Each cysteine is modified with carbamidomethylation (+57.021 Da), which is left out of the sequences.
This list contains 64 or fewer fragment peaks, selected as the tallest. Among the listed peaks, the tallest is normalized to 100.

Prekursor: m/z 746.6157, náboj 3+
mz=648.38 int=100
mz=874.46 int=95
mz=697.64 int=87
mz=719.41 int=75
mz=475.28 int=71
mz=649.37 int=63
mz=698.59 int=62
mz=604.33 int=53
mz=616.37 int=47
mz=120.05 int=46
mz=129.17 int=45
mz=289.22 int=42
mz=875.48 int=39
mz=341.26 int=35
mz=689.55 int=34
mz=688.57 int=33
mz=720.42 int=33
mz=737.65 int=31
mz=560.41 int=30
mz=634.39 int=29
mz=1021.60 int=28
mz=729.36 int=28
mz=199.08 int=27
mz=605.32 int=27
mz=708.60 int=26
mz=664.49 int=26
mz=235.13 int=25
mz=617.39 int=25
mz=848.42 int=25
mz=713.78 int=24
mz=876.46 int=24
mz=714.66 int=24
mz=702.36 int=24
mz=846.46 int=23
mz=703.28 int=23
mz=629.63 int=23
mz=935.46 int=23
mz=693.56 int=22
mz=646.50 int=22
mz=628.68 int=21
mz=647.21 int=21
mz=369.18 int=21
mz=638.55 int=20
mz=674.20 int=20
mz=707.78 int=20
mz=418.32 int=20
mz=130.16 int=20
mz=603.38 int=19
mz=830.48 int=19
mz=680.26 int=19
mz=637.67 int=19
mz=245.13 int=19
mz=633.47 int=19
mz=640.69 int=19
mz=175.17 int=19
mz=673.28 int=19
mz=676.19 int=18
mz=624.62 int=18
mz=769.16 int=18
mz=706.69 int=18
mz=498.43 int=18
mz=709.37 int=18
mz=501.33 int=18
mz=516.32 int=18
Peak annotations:
175.17  y1 +R
289.22  y3 +GG
418.32  y4 +E
475.28  y5 +G
604.33  y6 +E
719.41  y7 +D
848.42  y8 +E
935.46  y9 +S
341.26  b3 +RIA
501.33  b4 +C
616.37  b5 +D
874.46  b7 +EE
1021.60  b8 +F
702.36  y7-NH3
560.41  y11-H3PO4^2
603.38  b10-H3PO4^2
769.16  b13-H3PO4^2
129.17  a1
846.46  a7
120.05  Imm-F
605.32  y6 13C
617.39  b5 13C
720.42  y7 13C
875.48  b7 13C
Best candidate: RIACDEEFS(ph)DSEDEGEGGR (0.90) / RIACDEEFSDS(ph)EDEGEGGR (0.10)
Formula: C84H129N26O42PS; Calculated mass: 2236.8216 Da; Mass error: +1.6 ppm; Intensity explained: 44%; Protein's organism: Homo sapiens; Measured neutral mass: 2236.825 Da; Order not fixed by the main ion series: R1-A3, S9-D10

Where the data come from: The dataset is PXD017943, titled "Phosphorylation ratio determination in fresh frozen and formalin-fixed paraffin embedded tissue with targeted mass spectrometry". The sample derives from Homo sapiens. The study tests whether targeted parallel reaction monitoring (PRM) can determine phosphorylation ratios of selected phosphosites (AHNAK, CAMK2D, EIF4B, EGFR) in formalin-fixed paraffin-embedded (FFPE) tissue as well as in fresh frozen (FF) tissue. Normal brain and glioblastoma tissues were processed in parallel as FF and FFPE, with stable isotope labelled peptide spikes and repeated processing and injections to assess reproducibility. Recorded for this sample: material: fresh frozen brain tissue; clinical group: normal brain. The experiment used Orbitrap Fusion Lumos as its mass spectrometer. Fragment masses are of low resolution, good to about 0.5 m/z.